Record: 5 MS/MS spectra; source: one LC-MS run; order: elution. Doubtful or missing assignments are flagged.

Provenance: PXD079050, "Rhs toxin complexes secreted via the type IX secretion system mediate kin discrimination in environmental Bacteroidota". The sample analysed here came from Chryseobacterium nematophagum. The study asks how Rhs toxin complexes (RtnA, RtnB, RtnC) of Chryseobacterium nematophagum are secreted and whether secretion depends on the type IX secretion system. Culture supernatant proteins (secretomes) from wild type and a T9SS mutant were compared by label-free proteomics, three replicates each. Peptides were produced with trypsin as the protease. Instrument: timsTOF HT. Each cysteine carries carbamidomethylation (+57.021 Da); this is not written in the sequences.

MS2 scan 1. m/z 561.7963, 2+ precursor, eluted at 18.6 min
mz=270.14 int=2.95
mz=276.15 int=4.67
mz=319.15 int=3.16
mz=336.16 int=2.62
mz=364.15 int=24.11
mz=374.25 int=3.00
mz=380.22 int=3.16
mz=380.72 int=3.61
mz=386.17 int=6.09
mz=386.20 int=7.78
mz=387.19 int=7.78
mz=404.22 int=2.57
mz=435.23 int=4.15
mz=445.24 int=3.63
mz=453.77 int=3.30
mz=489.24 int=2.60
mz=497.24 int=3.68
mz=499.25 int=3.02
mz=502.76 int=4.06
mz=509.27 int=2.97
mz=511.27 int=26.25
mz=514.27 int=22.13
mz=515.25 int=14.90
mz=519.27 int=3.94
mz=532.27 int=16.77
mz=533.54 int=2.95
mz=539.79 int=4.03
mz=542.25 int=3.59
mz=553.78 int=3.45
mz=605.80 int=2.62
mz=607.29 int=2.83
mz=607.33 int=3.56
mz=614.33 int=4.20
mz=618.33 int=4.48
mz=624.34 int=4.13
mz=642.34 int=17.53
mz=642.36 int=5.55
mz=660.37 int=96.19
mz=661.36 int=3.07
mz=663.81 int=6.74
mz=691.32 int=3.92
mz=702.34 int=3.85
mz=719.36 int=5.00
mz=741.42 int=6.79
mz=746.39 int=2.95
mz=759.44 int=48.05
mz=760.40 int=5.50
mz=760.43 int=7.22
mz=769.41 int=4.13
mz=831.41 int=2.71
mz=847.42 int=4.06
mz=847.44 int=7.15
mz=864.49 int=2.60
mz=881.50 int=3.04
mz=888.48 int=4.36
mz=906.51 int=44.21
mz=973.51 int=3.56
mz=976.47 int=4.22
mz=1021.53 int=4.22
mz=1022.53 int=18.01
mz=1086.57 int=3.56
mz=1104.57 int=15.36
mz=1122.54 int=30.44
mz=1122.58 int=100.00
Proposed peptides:
  TDFVKQQEK (0.99)
Peak annotations: 1122.58 p+ | 660.37 y5+ | 759.44 y6+ | 906.51 y7+ | 511.27 y8++ | 364.15 b3+ | 514.27 y4-H2O+ | 532.27 y4+ | 515.25 y4-NH3+ | 386.20 y3-H2O+ | 387.19 y3-NH3+ | 847.44 b7+ | 741.42 y6-H2O+ | 386.17 int(QQE) | 642.36 y5-H2O+ | 719.36 b6+ | 888.48 y7-H2O+ | 976.47 b8+ | 1021.53 y8+ | 502.76 y8-NH3++ | 702.34 b6-NH3+ | 445.24 y7-NH3++ | 380.22 y6++ | 336.16 a3+ | 404.22 y3+

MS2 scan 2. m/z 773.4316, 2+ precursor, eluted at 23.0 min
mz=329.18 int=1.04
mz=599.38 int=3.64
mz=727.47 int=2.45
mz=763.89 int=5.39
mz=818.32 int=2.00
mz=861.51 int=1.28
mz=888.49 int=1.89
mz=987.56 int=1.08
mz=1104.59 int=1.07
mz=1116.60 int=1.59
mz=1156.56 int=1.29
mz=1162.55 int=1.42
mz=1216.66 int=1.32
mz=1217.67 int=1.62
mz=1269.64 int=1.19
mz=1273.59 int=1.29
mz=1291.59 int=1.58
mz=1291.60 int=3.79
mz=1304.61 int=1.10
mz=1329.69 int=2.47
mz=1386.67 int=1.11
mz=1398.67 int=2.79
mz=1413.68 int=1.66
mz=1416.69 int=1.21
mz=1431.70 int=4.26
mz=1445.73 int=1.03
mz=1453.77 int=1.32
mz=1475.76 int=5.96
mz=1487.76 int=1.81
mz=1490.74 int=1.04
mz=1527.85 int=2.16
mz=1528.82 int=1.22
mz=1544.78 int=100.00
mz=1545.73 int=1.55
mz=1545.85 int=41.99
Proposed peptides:
  SGALLNEKDKETLK (0.60)
Peak annotations: 1545.85 p+ | 1217.67 y10+ | 861.51 y7+ | 1269.64 b12-NH3+ | 1104.59 y9+ | 329.18 b4+

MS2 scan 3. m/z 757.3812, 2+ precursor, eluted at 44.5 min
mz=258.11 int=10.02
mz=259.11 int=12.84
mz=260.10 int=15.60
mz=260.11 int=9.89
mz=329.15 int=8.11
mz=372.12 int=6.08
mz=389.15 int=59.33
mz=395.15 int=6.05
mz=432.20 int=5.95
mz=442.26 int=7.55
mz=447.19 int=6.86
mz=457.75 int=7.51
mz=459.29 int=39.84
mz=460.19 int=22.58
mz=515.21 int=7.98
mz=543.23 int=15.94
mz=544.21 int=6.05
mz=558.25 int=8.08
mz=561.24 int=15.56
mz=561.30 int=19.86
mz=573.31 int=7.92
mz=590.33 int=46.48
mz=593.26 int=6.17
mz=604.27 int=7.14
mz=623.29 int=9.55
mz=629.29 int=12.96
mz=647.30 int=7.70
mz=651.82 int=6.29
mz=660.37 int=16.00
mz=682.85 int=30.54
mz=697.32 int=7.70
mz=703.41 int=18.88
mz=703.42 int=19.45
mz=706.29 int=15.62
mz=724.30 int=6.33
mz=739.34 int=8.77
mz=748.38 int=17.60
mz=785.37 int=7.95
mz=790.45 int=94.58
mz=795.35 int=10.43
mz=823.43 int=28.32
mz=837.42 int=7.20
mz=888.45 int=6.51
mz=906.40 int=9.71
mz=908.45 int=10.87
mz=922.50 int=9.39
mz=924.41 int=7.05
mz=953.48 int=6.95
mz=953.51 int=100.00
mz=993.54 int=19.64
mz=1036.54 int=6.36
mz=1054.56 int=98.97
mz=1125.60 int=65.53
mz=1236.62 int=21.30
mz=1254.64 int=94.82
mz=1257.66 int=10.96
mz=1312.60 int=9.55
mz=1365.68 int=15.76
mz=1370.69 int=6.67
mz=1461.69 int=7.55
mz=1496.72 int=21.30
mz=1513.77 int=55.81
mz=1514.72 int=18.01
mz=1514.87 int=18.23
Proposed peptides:
  MQEATYSLMQLAK (0.99)
Peak annotations: 953.51 y8+ | 1054.56 y9+ | 1254.64 y11+ | 790.45 y7+ | 1125.60 y10+ | 389.15 b3+ | 590.33 y5+ | 459.29 y4+ | 682.85 y12-H2O++ | 460.19 b4+ | 1236.62 y11-H2O+ | 703.42 y6+ | 543.23 b5-H2O+ | 1365.68 y12-NH3+ | 706.29 b6-H2O+ | 561.24 b5+ | 258.11 int(QE) | 260.11 b2+ | 906.40 b8-H2O+ | 329.15 int(QEA) | 573.31 y5-NH3+ | 442.26 y4-NH3+ | 924.41 b8+ | 724.30 b6+ | 372.12 b3-NH3+ | 544.21 b5-NH3+

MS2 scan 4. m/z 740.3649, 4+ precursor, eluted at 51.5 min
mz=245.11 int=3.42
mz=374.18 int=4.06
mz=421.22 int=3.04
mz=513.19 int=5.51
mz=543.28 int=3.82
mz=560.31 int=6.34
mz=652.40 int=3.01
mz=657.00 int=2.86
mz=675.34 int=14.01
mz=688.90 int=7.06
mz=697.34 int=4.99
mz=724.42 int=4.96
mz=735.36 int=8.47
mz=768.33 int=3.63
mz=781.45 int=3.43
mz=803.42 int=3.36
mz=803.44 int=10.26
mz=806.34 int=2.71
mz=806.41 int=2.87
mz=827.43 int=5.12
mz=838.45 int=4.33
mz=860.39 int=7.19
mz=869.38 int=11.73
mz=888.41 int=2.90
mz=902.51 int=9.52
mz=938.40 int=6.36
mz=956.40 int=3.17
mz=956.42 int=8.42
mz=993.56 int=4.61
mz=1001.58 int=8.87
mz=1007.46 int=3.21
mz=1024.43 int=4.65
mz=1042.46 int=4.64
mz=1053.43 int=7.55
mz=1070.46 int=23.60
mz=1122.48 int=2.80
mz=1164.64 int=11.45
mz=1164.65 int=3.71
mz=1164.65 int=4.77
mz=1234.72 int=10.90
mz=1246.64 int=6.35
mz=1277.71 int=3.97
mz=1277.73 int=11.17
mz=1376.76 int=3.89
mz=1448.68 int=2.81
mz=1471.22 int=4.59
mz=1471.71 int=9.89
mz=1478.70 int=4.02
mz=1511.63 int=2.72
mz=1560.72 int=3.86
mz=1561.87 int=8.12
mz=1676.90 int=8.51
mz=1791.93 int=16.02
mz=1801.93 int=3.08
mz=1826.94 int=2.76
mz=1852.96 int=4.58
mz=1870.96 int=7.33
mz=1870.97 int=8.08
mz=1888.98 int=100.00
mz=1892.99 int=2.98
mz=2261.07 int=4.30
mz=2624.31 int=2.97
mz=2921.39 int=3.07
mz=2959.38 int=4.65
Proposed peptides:
  TYRFEGDSNPDDNAVLYVVKDTLGNR (0.99)
Peak annotations: 1888.98 y17+ | 1070.46 b9+ | 1791.93 y16+ | 675.34 y6+ | 869.38 b7+ | 1164.64 y10+ | 803.44 y7+ | 902.51 y8+ | 1001.58 y9+ | 1676.90 y15+ | 1561.87 y14+ | 1053.43 b9-NH3+ | 1870.96 y17-H2O+ | 688.90 y12++ | 938.40 b8-H2O+ | 560.31 y5+ | 513.19 int(PDDNA) | 697.34 b5+ | 724.42 y13++ | 1042.46 a9+ | 1277.71 y11+ | 543.28 y5-NH3+ | 781.45 y14++ | 956.40 b8+ | 421.22 b3+ | 1511.63 b13+

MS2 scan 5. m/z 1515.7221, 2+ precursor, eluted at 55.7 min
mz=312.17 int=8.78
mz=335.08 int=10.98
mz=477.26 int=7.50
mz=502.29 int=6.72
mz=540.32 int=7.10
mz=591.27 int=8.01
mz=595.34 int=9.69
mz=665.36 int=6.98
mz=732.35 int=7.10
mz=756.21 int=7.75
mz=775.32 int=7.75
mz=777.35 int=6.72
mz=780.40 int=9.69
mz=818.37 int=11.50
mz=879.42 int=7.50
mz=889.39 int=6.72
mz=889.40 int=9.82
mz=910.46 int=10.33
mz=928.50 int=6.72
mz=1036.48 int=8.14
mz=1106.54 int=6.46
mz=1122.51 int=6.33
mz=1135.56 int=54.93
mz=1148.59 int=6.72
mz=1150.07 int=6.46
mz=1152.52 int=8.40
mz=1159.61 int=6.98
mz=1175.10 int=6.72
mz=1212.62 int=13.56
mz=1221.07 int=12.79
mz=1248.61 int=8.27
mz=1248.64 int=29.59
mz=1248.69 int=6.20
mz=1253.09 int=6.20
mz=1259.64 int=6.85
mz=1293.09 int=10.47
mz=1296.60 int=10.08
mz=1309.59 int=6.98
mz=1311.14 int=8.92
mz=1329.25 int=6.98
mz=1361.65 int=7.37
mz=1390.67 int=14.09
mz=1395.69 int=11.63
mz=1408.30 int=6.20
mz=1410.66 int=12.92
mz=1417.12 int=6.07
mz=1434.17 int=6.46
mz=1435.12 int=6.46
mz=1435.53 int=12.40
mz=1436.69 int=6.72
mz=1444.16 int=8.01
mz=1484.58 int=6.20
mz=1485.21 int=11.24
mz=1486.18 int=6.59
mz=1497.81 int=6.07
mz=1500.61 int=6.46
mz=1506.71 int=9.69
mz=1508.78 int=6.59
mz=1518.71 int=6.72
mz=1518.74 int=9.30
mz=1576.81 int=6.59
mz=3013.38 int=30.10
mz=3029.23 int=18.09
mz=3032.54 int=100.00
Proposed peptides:
  AICGDLTSAFDSSQNTILPQMNYINQK as its M+1 isotope (0.90)
Peak annotations: 1135.56 y9+ | 1248.64 y10+ | 818.37 b8+ | 910.46 y7+ | 889.40 b9+ | 780.40 y13-NH3++ | 1506.71 p-NH3++ | 1248.61 y22-NH3++ | 1036.48 b10+ | 665.36 y5+ | 1576.81 y13+ | 1106.54 y19++ | 1150.07 y20++